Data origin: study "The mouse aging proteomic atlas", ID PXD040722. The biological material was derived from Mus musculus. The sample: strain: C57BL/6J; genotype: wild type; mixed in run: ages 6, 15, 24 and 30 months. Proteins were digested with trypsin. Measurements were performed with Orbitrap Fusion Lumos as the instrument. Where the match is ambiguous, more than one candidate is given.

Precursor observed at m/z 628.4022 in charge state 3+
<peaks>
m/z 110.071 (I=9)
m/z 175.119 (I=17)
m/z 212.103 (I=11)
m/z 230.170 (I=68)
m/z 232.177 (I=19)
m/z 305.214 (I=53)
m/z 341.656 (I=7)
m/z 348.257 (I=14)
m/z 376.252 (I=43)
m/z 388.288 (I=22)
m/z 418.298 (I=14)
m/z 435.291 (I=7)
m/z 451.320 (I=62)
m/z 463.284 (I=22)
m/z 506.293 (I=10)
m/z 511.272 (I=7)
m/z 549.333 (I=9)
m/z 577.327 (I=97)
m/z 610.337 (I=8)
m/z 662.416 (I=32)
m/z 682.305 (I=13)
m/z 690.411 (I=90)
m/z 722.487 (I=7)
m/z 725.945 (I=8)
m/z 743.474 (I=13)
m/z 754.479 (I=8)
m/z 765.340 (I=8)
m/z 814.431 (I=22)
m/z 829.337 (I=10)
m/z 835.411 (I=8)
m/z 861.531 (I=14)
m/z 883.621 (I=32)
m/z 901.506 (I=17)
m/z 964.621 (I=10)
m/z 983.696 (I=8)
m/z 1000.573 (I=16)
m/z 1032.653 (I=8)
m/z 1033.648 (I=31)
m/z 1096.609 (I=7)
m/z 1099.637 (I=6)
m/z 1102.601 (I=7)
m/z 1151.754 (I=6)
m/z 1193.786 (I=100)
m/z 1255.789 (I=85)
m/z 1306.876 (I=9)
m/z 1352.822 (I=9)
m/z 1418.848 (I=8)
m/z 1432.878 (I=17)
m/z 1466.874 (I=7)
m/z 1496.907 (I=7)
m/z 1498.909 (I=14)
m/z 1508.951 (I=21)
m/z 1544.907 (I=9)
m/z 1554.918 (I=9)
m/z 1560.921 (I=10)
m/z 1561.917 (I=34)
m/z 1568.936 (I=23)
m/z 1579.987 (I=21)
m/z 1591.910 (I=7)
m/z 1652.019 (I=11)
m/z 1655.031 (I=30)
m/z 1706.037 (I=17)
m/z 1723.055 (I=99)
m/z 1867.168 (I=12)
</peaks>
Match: [+304.2071]-ASNLPNVK[+304.2071]K[+304.2071] (near certain)
Modified residues: a TMTpro tag on the N-terminus, a TMTpro tag on K8 and a TMTpro tag on K9
Precursor error: +1.4 ppm
Bonds covered: 7 of 8
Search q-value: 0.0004
From protein: Isoform 2 of Dysferlin (Dysf, Q9ESD7-2)
Position in protein: 9-17
Residues whose order the peaks leave open: P5-N6
Peaks accounted for: 1193.786 is y5, 577.327 is b3, 690.411 is b4, 451.320 is y1, 305.214 is intact tag, 376.252 is b1, 662.416 is a4, 883.621 is y2, 463.284 is b2, 901.506 is b6, 1432.878 is b8, 1000.573 is b7, 348.257 is a1, 743.474 is internal PNVK[+304.2071], 549.333 is a3, 1306.876 is y6, 754.479 is y8^2, 435.291 is a2